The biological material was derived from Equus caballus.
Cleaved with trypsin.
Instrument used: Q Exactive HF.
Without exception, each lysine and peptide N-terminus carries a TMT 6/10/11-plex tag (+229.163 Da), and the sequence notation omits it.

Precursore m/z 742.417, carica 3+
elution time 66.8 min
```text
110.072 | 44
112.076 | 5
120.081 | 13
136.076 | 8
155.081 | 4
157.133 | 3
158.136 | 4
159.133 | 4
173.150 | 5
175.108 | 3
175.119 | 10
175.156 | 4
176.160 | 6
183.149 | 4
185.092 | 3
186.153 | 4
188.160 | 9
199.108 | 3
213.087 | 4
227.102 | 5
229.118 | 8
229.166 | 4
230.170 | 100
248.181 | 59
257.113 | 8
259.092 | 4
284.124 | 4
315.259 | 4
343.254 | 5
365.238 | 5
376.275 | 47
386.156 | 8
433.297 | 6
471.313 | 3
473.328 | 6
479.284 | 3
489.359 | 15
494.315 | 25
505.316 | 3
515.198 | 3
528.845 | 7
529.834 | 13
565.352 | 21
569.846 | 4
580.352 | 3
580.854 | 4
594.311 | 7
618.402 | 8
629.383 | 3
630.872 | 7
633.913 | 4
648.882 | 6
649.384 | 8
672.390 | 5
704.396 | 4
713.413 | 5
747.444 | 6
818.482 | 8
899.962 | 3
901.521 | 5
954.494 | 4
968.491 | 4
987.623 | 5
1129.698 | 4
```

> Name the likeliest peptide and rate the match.
KAITDAAMM(ox)AEELK
Assignment confidence: good

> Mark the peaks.
* 230.170 = tag ion
* 376.275 = y1
* 489.359 = y2
* 494.315 = b5(2+)
* 529.834 = b6(2+)
* 565.352 = b7(2+)
* 618.402 = y3
* 630.872 = b8(2+)
* 704.396 = b9(2+)
* 747.444 = y4
* 818.482 = y5
* 901.521 = y6-CH4SO
* 987.623 = b5
* 1129.698 = b7

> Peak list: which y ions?
y1, y2, y3, y4 and y5.

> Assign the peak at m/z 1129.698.
The signal at m/z 1129.698 is annotated b7: the first 7 residues (KAITDAA), charge 1+.

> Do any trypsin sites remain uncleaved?
Cleavage was missed after K1, for a total of 1.